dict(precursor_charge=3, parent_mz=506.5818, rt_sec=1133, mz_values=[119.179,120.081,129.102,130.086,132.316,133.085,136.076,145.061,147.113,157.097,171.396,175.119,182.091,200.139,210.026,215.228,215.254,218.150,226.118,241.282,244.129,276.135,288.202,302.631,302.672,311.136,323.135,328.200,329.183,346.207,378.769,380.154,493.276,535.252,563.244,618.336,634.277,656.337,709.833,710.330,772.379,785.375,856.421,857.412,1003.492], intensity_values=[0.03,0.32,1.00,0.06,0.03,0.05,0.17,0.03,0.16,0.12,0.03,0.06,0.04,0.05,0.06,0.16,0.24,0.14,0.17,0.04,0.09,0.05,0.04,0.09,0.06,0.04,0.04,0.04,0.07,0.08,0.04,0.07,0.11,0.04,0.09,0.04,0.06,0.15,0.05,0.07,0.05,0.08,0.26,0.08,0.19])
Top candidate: VGDDKFAEYFQAK
Probability correct: 0.99
Modified residues: none
Mass error: +2.5 ppm
Intensity explained: 66%
Backbone bonds with an ion: 10 of 12
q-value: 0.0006
Source protein: Fungal lipase-type domain-containing protein (LOC100843563, I1HLP5)
Position in protein: 384-396
Neutral mass: 1516.724 Da
Order not shown by the fragments: D3-K5
Peak assignments: 147.113 (y1) | 218.150 (y2) | 346.207 (y3) | 493.276 (y4) | 656.337 (y5) | 785.375 (y6) | 856.421 (y7) | 1003.492 (y8) | 709.833 (y12^2) | 157.097 (b2) | 130.086 (y1-NH3) | 200.139 (y2-H2O) | 328.200 (y3-H2O) | 329.183 (y3-NH3) | 129.102 (a2) | 244.129 (a3) | 276.135 (int FQ) | 120.081 (Imm-F) | 136.076 (Imm-Y) | 710.330 (y12^2 M+1)

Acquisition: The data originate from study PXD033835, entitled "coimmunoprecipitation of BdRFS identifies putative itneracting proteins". The sample was sourced from Brachypodium distachyon. Conditions of this sample: material: leaf; health: healthy; extract: co-immunoprecipitation eluate, in-gel trypsin digest. The digestion used trypsin. Precursors were fragmented using HCD; instrument: Q Exactive HF.